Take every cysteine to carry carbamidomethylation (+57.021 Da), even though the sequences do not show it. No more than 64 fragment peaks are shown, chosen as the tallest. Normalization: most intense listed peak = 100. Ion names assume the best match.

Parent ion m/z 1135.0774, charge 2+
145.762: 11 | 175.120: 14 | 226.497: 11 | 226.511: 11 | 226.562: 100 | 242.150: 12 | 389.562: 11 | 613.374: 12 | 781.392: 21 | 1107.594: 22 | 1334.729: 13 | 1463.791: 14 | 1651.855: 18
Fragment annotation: y1 +R at 175.12, y6 at 781.39, y9 +INV at 1107.59, y11 +QV at 1334.73, y12 +E at 1463.79, y14 +ST at 1651.86, b2 +IQ at 242.15
Candidate: IQSTSTSTEQVINVATWFTR - 0.90
Calculated mass: 2268.1386 Da
Backbone bonds with an ion: 7 of 19
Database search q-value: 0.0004
From protein: Cytochrome P450 (FOMPIDRAFT_1033094, S8DQQ5)
Precursor neutral mass: 2268.140 Da

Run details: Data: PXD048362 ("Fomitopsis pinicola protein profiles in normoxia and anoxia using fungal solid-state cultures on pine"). Sampled organism(s): Fomitopsis pinicola. Proteins were cut into peptides with trypsin. The measurements were made on Orbitrap Exploris 480.